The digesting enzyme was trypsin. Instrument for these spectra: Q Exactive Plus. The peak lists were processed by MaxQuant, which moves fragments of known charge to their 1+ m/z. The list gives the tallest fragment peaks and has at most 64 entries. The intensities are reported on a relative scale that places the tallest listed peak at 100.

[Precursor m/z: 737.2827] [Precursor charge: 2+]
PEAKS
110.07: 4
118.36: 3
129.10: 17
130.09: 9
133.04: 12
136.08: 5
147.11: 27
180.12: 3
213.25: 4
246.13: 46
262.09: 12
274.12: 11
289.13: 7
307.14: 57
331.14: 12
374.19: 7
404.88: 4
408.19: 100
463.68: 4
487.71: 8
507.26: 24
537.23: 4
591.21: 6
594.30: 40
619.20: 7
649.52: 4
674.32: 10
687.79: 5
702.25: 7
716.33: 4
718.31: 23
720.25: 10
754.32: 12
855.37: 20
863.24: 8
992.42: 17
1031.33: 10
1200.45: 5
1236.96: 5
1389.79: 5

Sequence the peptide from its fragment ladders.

The precursor, m/z 737.2827 with charge state 2+, has neutral mass 1472.551 Da.

y series, reading in from the C-terminus, initial value water plus a proton (19.018):
y1 147.11: +128.09 = K
y2 307.14: +160.03 = C(+57.02)
y3 408.19: +101.05 = T
y4 507.26: +99.07 = V
y5 594.30: +87.04 = S
y6 754.32: +160.02 = C(+57.02)
y7 855.37: +101.05 = T
y8 992.42: +137.05 = H
y(n) 1200.45: +208.03 = unidentified residues
What remains between the final y ion and the whole peptide (MH+)? 273.11 = a gap that may be C(+57.02) + L/I, or S + W (this step gives no order)

b ladder as read from the N-terminus, with a proton (1.007) as the base:
b2 274.12: +273.11 = a gap that may be C(+57.02) + L/I, or S + W (this step gives no order)
b3 331.14: +57.02 = G
b(n) 619.20: +288.06 = unidentified residues
b(n) 720.25: +101.05 = T

Between the cleavages of b 331.14 and y 992.42, by the precursor mass: 151.01 = C(+47.98)

That gives <gap 273.11>GC(+47.98)HTC(+57.02)SVTC(+57.02)K; these steps do not settle the rest.

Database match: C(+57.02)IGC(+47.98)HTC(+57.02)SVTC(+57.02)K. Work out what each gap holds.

The gap of 273.11 is C(+57.02)I, calculated 273.115.
Total: 1472.552 Da calculated, 1472.551 Da from the precursor.

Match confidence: 90%
Identified fragments:
  147.11 y1
  307.14 y2
  408.19 y3
  507.26 y4
  594.30 y5
  754.32 y6
  855.37 y7
  992.42 y8
  1200.45 y10
  274.12 b2
  331.14 b3
  619.20 b5
  720.25 b6
  129.10 y1-H2O
  130.09 y1-NH3
  289.13 y2-H2O
  487.71 y8-H2O(2+)
  133.04 a1
  246.13 a2
  262.09 TC(+57.02) internal
  110.07 H immonium